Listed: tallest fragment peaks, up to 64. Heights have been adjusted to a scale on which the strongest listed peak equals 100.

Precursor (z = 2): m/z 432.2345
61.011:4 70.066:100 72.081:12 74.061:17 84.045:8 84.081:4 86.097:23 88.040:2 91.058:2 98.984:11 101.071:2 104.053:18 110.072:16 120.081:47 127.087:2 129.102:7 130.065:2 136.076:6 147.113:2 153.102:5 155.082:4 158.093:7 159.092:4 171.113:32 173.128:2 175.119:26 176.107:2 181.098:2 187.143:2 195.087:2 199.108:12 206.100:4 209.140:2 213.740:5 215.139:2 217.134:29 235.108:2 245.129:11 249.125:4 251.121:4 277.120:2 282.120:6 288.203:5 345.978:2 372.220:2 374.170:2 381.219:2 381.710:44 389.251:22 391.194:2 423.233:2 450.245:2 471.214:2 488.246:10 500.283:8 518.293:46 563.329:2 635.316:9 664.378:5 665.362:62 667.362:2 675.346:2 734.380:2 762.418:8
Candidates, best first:
  TPFETLR | 0.99
Modified residues: none | Formula: C39H62N10O12 | Mass error: -0.5 ppm | Intensity explained: 75% | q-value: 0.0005 | Protein: Uncharacterized protein (DPMN_105037, A0A9D4HGB3) | Protein positions: 391-397 | Species: Dreissena polymorpha | Order taken from the database: none
Fragment assignments: 70.066 = imm(P), 665.362 = y5, 120.081 = imm(F), 518.293 = y4, 381.710 = y6++, 171.113 = a2, 217.134 = internal-PF-CO, 175.119 = y1, 86.097 = imm(L/I), 389.251 = y3, 74.061 = a1, 199.108 = b2, 245.129 = internal-PF, 84.045 = imm(E-H2O), 762.418 = y6, 500.283 = y4-H2O, 158.093 = y1-NH3, 288.203 = y2, 249.125 = internal-FE-CO, 181.098 = b2-H2O, 277.120 = internal-FE, 215.139 = internal-TL, 423.233 = parent-H2O++, 187.143 = internal-TL-CO, 374.170 = internal-PFE

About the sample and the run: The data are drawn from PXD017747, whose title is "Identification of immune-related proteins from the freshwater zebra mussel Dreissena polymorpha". The sample analysed here came from Dreissena polymorpha. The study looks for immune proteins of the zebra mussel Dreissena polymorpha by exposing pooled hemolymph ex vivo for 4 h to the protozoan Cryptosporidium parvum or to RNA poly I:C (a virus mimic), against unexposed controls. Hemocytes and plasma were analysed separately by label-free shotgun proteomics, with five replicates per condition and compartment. Protein cleavage by trypsin. The instrument in this experiment was Q Exactive HF.